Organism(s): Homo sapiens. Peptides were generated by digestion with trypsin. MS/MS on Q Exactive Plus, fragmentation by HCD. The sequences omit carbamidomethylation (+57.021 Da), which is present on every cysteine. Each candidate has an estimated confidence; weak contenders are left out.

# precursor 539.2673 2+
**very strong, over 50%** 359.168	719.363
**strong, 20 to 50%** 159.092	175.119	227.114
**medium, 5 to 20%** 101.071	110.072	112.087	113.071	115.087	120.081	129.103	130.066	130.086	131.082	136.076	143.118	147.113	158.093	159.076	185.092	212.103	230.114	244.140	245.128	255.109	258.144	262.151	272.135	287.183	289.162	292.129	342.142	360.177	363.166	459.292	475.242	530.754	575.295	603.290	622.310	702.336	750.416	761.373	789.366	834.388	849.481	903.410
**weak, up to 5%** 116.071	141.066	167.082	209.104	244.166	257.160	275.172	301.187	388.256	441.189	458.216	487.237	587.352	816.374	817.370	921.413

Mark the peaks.
* 112.087 = imm. R-NH3
* 120.081 = imm. F
* 158.093 = y1-NH3
* 159.092 = imm. W
* 175.119 = y1
* 227.114 = b2-NH3
* 244.140 = b2
* 245.128 = internal PF
* 272.135 = y2-NH3
* 289.162 = y2
* 342.142 = b3-NH3
* 359.168 = b3
* 458.216 = y3-NH3
* 475.242 = y3
* 487.237 = y7-NH3 2+
* 530.754 = p-NH3 2+
* 575.295 = a5
* 603.290 = b5
* 622.310 = y4
* 702.336 = y5-NH3
* 719.363 = y5
* 761.373 = a6
* 789.366 = b6
* 816.374 = y6-H2O
* 817.370 = y6-NH3
* 834.388 = y6
* 903.410 = b7

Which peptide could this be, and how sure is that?
SRDPFWNR (firm, 99%)
Further peaks fit a co-eluting peptide: ASAVYQALQK [z=2] - y1 147.113, b2 159.076, b3 230.114, y2 275.172, y3 388.256, y4 459.292, y5 587.352, y6 750.416, y7 849.481